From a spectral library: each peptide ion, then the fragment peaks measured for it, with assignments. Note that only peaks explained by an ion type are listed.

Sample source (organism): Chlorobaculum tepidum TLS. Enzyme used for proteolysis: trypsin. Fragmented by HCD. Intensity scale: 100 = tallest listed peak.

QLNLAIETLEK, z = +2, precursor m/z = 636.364
BEGIN PEAKS
1. 200.139,13 = internal LN-CO
2. 214.155,59 = a2+
3. 224.140,21 = b2-H2O+
4. 225.124,24 = b2-NH3+
5. 228.134,18 = internal LN
6. 242.150,24 = b2+
7. 258.145,21 = y2-H2O+
8. 276.156,24 = y2+
9. 299.172,14 = internal NLA
10. 326.172,11 = internal IET-H2O
11. 338.183,15 = b3-H2O+
12. 339.167,92 = b3-NH3+
13. 344.182,9 = internal IET
14. 356.193,14 = b3+
15. 389.240,15 = y3+
16. 451.267,13 = b4-H2O+
17. 452.251,22 = b4-NH3+
18. 490.288,35 = y4+
19. 522.304,13 = b5-H2O+
20. 523.289,13 = b5-NH3+
21. 601.320,9 = y5-H2O+
22. 619.331,40 = y5+
23. 627.359,64 = precursor-H2O++
24. 732.414,70 = y6+
25. 764.430,11 = b7-H2O+
26. 803.451,100 = y7+
27. 865.479,8 = b8-H2O+
28. 916.534,31 = y8+
29. 1030.577,72 = y9+
30. 1143.659,8 = y10+
END PEAKS
Match probability: 0.99

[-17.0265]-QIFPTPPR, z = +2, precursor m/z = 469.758
BEGIN PEAKS
1. 181.097,4 = internal PT-H2O
2. 197.128,12 = a2+
3. 199.108,23 = internal PT
4. 217.133,3 = internal FP-CO
5. 225.123,2 = b2+
6. 226.634,6 = y4-H2O++
7. 245.129,4 = internal FP
8. 255.145,3 = y2-NH3+
9. 272.171,7 = y2+
10. 284.166,32 = y5++
11. 351.214,7 = y3-H2O+
12. 352.198,11 = y3-NH3+
13. 369.225,100 = y3+
14. 372.192,3 = b3+
15. 452.261,4 = y4-H2O+
16. 549.314,19 = y5-H2O+
17. 567.325,84 = y5+
18. 714.394,4 = y6+
END PEAKS
Match probability: 0.99

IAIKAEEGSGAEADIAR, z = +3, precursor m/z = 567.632
BEGIN PEAKS
1. 185.129,31 = b2+
2. 201.087,14 = internal AE
3. 229.130,10 = y2-NH3+
4. 242.186,5 = internal IK
5. 246.156,27 = y2+
6. 258.109,4 = internal GAE
7. 359.241,53 = y3+
8. 441.241,5 = b9-H2O++
9. 469.751,6 = b10-H2O++
10. 474.267,51 = y4+
11. 545.305,100 = y5+
12. 626.388,5 = b6+
13. 656.337,16 = y6-H2O+
14. 674.347,83 = y6+
15. 702.341,10 = y14++
16. 745.384,25 = y7+
17. 758.884,6 = y15++
18. 802.405,35 = y8+
19. 812.452,8 = b8+
20. 889.437,8 = y9+
21. 938.494,6 = b10-H2O+
22. 946.458,14 = y10+
23. 956.504,16 = b10+
24. 1027.540,6 = b11+
25. 1075.501,7 = y11+
26. 1204.542,7 = y12+
27. 1275.579,13 = y13+
END PEAKS
Match probability: 0.99

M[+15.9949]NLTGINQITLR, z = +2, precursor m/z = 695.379
BEGIN PEAKS
1. 198.087,8 = b2-CH4SO+
2. 215.139,3 = internal LT
3. 243.109,3 = internal NQ
4. 245.059,8 = b2-NH3+
5. 262.086,39 = b2+
6. 288.203,4 = y2+
7. 311.172,13 = b3-CH4SO+
8. 347.175,3 = a3+
9. 357.160,3 = b3-H2O+
10. 358.144,5 = b3-NH3+
11. 375.170,26 = b3+
12. 389.251,10 = y3+
13. 458.207,2 = b4-H2O+
14. 476.218,4 = b4+
15. 502.335,5 = y4+
16. 630.393,7 = y5+
17. 727.411,3 = y6-NH3+
18. 744.437,32 = y6+
19. 857.520,10 = y7+
20. 897.518,3 = y8-NH3+
21. 914.541,69 = y8+
22. 997.578,3 = y9-H2O+
23. 998.565,4 = y9-NH3+
24. 1015.589,100 = y9+
25. 1110.665,3 = y10-H2O+
26. 1128.673,27 = y10+
27. 1242.716,7 = y11+
END PEAKS
Match probability: 0.99

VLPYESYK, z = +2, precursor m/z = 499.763
BEGIN PEAKS
1. 185.165,77 = a2+
2. 213.160,18 = b2+
3. 233.129,23 = internal PY-CO
4. 261.124,17 = internal PY
5. 265.118,1 = internal YE-CO
6. 292.165,1 = y2-H2O+
7. 293.113,3 = internal YE
8. 310.177,9 = y2+
9. 362.135,3 = internal YES-H2O
10. 380.145,6 = internal YES
11. 390.166,17 = internal PYE
12. 393.687,64 = y6++
13. 397.209,22 = y3+
14. 477.198,15 = internal PYES
15. 508.240,8 = y4-H2O+
16. 526.251,23 = y4+
17. 640.261,3 = internal PYESY
18. 671.303,2 = y5-H2O+
19. 689.314,43 = y5+
20. 768.355,6 = y6-H2O+
21. 786.366,100 = y6+
22. 899.448,3 = y7+
END PEAKS
Match probability: 0.99